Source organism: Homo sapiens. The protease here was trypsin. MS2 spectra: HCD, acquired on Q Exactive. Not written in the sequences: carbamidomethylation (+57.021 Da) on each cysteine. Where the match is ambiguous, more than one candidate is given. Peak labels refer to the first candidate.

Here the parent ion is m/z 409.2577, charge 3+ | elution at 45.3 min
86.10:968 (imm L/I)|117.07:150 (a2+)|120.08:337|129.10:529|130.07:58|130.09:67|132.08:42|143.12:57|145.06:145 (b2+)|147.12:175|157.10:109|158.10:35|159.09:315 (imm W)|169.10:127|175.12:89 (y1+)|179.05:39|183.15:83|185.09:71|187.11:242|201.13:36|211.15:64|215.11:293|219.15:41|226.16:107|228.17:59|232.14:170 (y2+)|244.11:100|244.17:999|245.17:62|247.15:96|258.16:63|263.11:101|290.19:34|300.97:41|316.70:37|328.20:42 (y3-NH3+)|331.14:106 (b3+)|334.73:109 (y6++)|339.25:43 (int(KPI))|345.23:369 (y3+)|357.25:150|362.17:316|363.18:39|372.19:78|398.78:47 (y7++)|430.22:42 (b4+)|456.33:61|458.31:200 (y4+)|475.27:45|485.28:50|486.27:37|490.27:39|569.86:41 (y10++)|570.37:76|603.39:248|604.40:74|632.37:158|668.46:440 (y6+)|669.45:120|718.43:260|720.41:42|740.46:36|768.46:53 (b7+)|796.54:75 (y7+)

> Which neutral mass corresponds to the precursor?
1224.751 Da, found by subtracting 1.00728 from the m/z and multiplying the difference by 3.

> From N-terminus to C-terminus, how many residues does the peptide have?
11 amino acid residues.

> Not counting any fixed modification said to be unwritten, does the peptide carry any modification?
Nope.

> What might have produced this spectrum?
SGWVKPIIIGR
Confidence in the match: 99%
Alternatives: none

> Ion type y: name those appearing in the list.
y1, y2, y3, y4, y6, y7 and y10.

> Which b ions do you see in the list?
b2, b3, b4 and b7.

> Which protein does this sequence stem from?
Isocitrate dehydrogenase [NADP] cytoplasmic (IDH1, O75874), residues 122 to 132.